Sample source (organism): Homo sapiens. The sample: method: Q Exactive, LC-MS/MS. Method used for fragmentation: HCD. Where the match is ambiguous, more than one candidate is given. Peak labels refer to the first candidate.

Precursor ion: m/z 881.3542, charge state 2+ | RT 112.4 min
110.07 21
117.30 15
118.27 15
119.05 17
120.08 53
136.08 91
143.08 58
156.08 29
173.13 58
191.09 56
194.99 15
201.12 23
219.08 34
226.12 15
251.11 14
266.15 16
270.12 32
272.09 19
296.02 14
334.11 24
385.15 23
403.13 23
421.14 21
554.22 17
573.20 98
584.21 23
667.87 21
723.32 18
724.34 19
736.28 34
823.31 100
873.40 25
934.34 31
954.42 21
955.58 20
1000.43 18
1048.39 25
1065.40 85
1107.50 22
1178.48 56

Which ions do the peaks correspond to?
156.08 is y1; 270.12 is y2; 385.15 is y3; 736.28 is y6; 823.31 is y7; 219.08 is b2; 334.11 is b3; 421.14 is b4; 584.21 is b5; 934.34 is y8-NH3; 1048.39 is y9-NH3; 403.13 is b4-H2O; 191.09 is a2; 251.11 is int(SY); 110.07 is immonium H; 136.08 is immonium Y

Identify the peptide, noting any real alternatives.
SMDSYLNQSYGMDNH - 0.99

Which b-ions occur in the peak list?
b2, b3, b4 and b5.

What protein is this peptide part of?
DBIRD complex subunit ZNF326 (ZNF326, Q5BKZ1), residues 48 to 62.

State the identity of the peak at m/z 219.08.
The ion observed at m/z 219.08 is b2. It represents the first 2 residues (SM), charge 1+.

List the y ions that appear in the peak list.
y1, y2, y3, y6 and y7.